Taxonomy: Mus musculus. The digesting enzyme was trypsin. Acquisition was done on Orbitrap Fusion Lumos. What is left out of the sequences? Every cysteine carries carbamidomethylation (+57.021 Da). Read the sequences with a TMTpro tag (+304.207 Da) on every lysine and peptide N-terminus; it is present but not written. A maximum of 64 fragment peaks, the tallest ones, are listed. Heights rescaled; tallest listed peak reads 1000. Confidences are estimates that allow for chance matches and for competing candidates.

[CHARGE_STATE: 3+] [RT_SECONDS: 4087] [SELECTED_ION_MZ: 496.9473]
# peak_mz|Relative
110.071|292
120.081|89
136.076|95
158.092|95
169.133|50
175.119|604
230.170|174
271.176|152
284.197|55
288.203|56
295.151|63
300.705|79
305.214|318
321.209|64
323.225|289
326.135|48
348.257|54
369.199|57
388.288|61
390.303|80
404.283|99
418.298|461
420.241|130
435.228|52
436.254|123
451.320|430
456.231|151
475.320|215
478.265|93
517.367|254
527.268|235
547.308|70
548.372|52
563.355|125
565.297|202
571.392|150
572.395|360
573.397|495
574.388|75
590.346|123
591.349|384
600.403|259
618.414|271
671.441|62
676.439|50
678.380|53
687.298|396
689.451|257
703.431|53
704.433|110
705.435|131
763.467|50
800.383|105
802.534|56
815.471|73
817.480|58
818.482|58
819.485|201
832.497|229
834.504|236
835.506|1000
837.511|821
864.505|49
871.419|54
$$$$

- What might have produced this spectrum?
  1) LVTALCASGHR: 99%

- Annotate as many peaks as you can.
  - 175.119: y(1)
- 418.298: b(1)
- 687.298: y(6)
- 305.214: whole tag
- 110.071: imm(H)
- 618.414: b(3)
- 600.403: b(3)-H2O
- 689.451: b(4)
- 517.367: b(2)
- 527.268: y(5)
- 456.231: y(4)
- 800.383: y(7)
- 158.092: y(1)-NH3
- 390.303: a(1)
- 295.151: y(2)-NH3
- 671.441: b(4)-H2O
- 369.199: y(3)
- 802.534: b(5)
- 871.419: y(8)

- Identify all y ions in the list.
  y1, y3, y4, y5, y6, y7 and y8.

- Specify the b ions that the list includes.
  b1, b2, b3, b4 and b5.

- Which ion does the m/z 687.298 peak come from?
  The ion y(6) accounts for m/z 687.298: the last 6 residues (CASGHR), charge 1+.